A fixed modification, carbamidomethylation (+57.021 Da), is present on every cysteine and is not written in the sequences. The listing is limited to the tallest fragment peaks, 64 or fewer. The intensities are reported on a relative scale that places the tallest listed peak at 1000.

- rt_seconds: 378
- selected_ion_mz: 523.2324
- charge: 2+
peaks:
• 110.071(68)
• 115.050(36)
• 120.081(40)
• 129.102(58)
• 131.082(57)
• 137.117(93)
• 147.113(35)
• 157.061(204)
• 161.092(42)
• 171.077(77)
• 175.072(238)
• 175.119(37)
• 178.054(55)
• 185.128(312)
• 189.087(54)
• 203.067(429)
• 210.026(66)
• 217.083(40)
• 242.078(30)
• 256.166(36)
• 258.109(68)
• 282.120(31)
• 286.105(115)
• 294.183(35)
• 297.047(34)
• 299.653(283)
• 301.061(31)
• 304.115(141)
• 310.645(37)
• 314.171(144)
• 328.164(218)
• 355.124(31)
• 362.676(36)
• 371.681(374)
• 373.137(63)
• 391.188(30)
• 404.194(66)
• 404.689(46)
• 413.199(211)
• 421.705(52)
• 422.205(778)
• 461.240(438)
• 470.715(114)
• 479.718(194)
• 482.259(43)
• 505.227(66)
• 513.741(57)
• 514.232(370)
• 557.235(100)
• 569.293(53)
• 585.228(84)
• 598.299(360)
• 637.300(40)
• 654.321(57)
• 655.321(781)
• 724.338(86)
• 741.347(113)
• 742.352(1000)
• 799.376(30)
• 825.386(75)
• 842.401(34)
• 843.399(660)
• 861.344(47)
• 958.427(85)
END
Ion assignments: 185.13 [y1]; 314.17 [y2]; 461.24 [y3]; 598.30 [y4]; 299.65 [y4^2]; 655.32 [y5]; 328.16 [y5^2]; 742.35 [y6]; 371.68 [y6^2]; 843.40 [y7]; 422.21 [y7^2]; 958.43 [y8]; 479.72 [y8^2]; 203.07 [b2]; 304.12 [b3]; 585.23 [b6]; 861.34 [b8]; 724.34 [y6-H2O]; 362.68 [y6-H2O^2]; 825.39 [y7-H2O]; 413.20 [y7-H2O^2]; 470.72 [y8-H2O^2]; 286.11 [b3-H2O]; 373.14 [b4-H2O]; 175.07 [a2]; 557.24 [a6]; 514.23 [prec-H2O^2]; 161.09 [int TS-CO]; 171.08 [int TS-H2O]; 189.09 [int TS]; 217.08 [int DT]; 282.12 [int SGH]; 110.07 [imm. H]; 120.08 [imm. F]
First choice: SDTSGHFER(+10)
P(correct): 99%
Chemical formula: C36[13C]6H62N10[15N]4O17
Calculated monoisotopic mass: 1044.4500 Da
Precursor mass error: +0.2 ppm
Matched intensity: 83%
Cleavages seen: 8 of 8
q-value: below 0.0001
Taxon: Homo sapiens
Precursor neutral mass: 1044.450 Da
Stretches of unproven order: none

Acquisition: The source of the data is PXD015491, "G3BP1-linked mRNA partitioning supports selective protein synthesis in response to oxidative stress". Source species: Homo sapiens. Sample conditions: strain: PC-3; material: cells; extract: streptavidin pull-down of APEX-biotinylated proteins; silac mix: light empty-vector APEX control and heavy APEX-G3BP1. Digest: trypsin. Acquired on Orbitrap Fusion Lumos with HCD.